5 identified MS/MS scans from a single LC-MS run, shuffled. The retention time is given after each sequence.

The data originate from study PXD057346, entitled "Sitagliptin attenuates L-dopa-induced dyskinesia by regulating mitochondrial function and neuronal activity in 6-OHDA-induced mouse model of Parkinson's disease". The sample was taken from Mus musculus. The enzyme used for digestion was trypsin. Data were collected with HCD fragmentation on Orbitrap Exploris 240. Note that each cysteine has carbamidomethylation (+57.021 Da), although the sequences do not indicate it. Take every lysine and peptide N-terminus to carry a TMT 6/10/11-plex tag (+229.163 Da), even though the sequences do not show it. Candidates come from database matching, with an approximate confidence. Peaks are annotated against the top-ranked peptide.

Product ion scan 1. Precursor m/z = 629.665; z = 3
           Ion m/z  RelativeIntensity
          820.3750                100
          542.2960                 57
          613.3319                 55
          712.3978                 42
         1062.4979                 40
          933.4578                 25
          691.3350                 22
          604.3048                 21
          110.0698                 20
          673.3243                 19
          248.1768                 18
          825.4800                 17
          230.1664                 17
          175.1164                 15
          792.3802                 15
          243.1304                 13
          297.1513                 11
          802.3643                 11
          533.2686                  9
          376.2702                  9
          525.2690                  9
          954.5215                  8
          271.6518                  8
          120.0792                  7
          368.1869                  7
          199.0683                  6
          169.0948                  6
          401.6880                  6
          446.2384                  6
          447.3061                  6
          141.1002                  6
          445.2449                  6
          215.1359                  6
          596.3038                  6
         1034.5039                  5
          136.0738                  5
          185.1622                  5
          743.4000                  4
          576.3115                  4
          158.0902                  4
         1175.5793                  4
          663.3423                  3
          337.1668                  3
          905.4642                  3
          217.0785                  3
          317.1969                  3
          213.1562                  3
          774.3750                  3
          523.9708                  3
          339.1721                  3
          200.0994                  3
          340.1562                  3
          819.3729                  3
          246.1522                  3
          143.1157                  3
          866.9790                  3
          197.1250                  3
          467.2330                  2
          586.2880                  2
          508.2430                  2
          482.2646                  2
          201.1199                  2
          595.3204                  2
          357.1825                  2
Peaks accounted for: 175.12 -> y1 | 246.15 -> y2 | 445.24 -> y4 | 542.30 -> y5 | 271.65 -> y5 2+ | 613.33 -> y6 | 712.40 -> y7 | 825.48 -> y8 | 954.52 -> y9 | 317.20 -> b1 | 446.24 -> b2 | 533.27 -> b3 | 604.30 -> b4 | 691.34 -> b5 | 820.38 -> b6 | 933.46 -> b7 | 1062.50 -> b8 | 1175.58 -> b9 | 158.09 -> y1-NH3 | 357.18 -> y3-NH3 | 525.27 -> y5-NH3 | 596.30 -> y6-NH3 | 586.29 -> b4-H2O | 673.32 -> b5-H2O | 802.36 -> b6-H2O | 576.31 -> a4 | 663.34 -> a5 | 792.38 -> a6 | 905.46 -> a7 | 1034.50 -> a8 | 141.10 -> int(AP-CO) | 169.09 -> int(AP) | 185.16 -> int(LV-CO) | 199.07 -> int(ES-H2O) | 200.10 -> int(AQ) | 213.16 -> int(LV) | 215.14 -> int(EL-CO) | 217.08 -> int(ES) | 243.13 -> int(EL) | 297.15 -> int(PAQ) | 368.19 -> int(APAQ) | 230.17 -> whole tag
Match: SESASELELVAPAQAR - high, 99%
Elution time: 61.2 minutes

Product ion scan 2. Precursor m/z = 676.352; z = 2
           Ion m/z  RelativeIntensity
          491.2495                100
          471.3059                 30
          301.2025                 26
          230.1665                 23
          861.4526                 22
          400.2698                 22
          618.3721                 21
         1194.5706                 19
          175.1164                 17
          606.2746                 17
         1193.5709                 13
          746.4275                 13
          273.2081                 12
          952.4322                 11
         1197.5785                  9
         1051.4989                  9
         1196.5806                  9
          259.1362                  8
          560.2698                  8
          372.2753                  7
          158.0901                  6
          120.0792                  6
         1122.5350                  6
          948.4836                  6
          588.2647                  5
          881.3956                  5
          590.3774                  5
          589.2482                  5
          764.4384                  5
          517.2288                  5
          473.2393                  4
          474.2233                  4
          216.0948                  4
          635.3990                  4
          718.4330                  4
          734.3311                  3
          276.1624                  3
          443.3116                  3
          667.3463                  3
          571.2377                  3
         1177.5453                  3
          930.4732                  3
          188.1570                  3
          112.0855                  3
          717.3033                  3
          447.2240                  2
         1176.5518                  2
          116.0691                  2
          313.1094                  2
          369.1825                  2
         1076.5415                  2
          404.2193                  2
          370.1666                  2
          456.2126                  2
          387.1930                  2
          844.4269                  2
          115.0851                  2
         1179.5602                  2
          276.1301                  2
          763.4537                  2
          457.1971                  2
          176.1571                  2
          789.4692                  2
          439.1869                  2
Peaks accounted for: 175.12 -> y1 | 276.16 -> y2 | 404.22 -> y3 | 491.25 -> y4 | 606.27 -> y5 | 734.33 -> y6 | 881.40 -> y7 | 952.43 -> y8 | 1051.50 -> y9 | 301.20 -> b1 | 400.27 -> b2 | 471.31 -> b3 | 618.37 -> b4 | 746.43 -> b5 | 861.45 -> b6 | 948.48 -> b7 | 1076.54 -> b8 | 158.09 -> y1-NH3 | 259.14 -> y2-NH3 | 387.19 -> y3-NH3 | 473.24 -> y4-H2O | 474.22 -> y4-NH3 | 588.26 -> y5-H2O | 589.25 -> y5-NH3 | 717.30 -> y6-NH3 | 844.43 -> b6-NH3 | 930.47 -> b7-H2O | 273.21 -> a1 | 372.28 -> a2 | 443.31 -> a3 | 590.38 -> a4 | 718.43 -> a5 | 667.35 -> p-H2O 2+ | 216.09 -> int(SQ) | 276.13 -> int(FQ) | 112.09 -> R-NH3 immonium | 120.08 -> F immonium | 230.17 -> whole tag
Match: AVAFQN(deam)SQTR - high, 99%
Elution time: 35.4 minutes

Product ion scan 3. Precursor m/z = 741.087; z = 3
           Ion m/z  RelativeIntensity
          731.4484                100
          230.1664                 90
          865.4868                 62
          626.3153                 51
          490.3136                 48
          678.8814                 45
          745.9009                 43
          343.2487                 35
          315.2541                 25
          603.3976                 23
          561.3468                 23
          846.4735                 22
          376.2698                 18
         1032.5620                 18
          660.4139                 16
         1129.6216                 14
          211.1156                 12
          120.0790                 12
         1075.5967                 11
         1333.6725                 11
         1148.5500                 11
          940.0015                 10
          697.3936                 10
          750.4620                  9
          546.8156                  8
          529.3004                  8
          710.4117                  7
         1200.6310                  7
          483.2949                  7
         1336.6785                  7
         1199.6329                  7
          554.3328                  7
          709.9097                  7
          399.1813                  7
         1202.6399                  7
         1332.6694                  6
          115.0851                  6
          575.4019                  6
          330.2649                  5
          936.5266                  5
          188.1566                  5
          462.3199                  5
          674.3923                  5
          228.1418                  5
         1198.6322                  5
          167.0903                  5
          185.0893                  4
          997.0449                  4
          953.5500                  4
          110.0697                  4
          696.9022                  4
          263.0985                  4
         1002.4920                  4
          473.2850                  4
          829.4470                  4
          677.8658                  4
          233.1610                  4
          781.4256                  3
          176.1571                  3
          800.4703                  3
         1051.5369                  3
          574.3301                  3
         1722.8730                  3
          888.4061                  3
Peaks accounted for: 376.27 -> y1 | 561.35 -> y3 | 660.41 -> y4 | 731.45 -> y5 | 846.47 -> y6 | 1032.56 -> y8 | 1129.62 -> y9 | 678.88 -> y11 2+ | 940.00 -> y15 2+ | 343.25 -> b1 | 490.31 -> b2 | 603.40 -> b3 | 750.46 -> b4 | 865.49 -> b5 | 936.53 -> b6 | 546.82 -> b7 2+ | 745.90 -> b11 2+ | 781.43 -> b12 2+ | 473.29 -> y2-NH3 | 829.45 -> y6-NH3 | 1075.60 -> b7-NH3 | 315.25 -> a1 | 462.32 -> a2 | 575.40 -> a3 | 185.09 -> int(PS) | 228.14 -> int(AR) | 263.10 -> int(FD) | 399.18 -> int(PSVN(deam)) | 120.08 -> F immonium | 230.17 -> whole tag
Match: IFIFDARPSVN(deam)AVANK - high, 99%
Elution time: 84.5 minutes

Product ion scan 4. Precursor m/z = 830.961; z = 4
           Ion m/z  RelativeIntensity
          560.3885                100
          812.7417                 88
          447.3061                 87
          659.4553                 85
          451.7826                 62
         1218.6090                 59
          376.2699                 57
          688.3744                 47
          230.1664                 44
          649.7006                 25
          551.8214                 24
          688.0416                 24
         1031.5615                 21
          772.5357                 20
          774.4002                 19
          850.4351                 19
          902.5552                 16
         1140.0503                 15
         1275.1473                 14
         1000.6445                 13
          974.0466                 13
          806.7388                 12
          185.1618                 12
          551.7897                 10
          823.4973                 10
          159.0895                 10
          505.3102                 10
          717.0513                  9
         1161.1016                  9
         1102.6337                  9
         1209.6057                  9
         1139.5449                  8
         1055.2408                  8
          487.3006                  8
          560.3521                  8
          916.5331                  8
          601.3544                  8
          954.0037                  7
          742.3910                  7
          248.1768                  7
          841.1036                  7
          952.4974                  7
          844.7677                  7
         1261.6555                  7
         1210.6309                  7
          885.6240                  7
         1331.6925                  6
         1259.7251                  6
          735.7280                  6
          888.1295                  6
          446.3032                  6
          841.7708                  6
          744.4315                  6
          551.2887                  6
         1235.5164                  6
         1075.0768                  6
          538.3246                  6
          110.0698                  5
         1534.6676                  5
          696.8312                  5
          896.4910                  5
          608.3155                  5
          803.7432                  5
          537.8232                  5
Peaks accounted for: 376.27 -> y1 | 447.31 -> y2 | 560.39 -> y3 | 659.46 -> y4 | 772.54 -> y5 | 885.62 -> y6 | 1000.64 -> y7 | 1259.73 -> y10 | 902.56 -> b4 | 451.78 -> b4 2+ | 487.30 -> b5 2+ | 1102.63 -> b6 | 551.82 -> b6 2+ | 601.35 -> b7 2+ | 823.50 -> b9 2+ | 916.53 -> b10 2+ | 974.05 -> b11 2+ | 649.70 -> b11 3+ | 1031.56 -> b12 2+ | 688.04 -> b12 3+ | 1075.08 -> b13 2+ | 717.05 -> b13 3+ | 1161.10 -> b15 2+ | 774.40 -> b15 3+ | 1218.61 -> b16 2+ | 812.74 -> b16 3+ | 1275.15 -> b17 2+ | 850.44 -> b17 3+ | 1331.69 -> b18 2+ | 888.13 -> b18 3+ | 1209.61 -> b16-H2O 2+ | 159.09 -> W immonium | 230.17 -> whole tag | 688.37 -> b12 3+ 13C
Match: SKLDAEVSKWDDSGN(deam)DIIVLAK - fairly high, 95%
Elution time: 88.6 minutes

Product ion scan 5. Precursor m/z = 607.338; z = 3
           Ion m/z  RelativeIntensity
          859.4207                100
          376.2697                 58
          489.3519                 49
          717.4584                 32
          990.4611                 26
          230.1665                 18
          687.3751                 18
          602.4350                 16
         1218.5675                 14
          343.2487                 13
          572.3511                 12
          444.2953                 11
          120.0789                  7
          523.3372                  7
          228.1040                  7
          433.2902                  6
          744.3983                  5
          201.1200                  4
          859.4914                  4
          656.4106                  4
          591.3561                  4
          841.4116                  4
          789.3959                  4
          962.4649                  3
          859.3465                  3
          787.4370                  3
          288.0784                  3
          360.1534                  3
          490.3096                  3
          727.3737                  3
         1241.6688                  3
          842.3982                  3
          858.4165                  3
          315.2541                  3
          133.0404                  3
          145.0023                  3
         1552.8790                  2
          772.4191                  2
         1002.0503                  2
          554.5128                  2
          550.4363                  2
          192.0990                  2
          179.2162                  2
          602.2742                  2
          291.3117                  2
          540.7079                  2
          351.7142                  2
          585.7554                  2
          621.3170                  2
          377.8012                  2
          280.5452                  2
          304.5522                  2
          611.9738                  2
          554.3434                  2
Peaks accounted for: 376.27 -> y1 | 489.35 -> y2 | 602.44 -> y3 | 717.46 -> y4 | 343.25 -> b1 | 444.30 -> b2 | 572.35 -> b3 | 687.38 -> b4 | 744.40 -> b5 | 859.42 -> b6 | 990.46 -> b7 | 1218.57 -> b9 | 554.34 -> b3-H2O | 727.37 -> b5-NH3 | 841.41 -> b6-H2O | 842.40 -> b6-NH3 | 315.25 -> a1 | 962.46 -> a7 | 288.08 -> int(N(deam)GD) | 360.15 -> int(DML) | 230.17 -> whole tag
Match: LTQN(deam)GDMLDLLK - high, 99%
Elution time: 100.9 minutes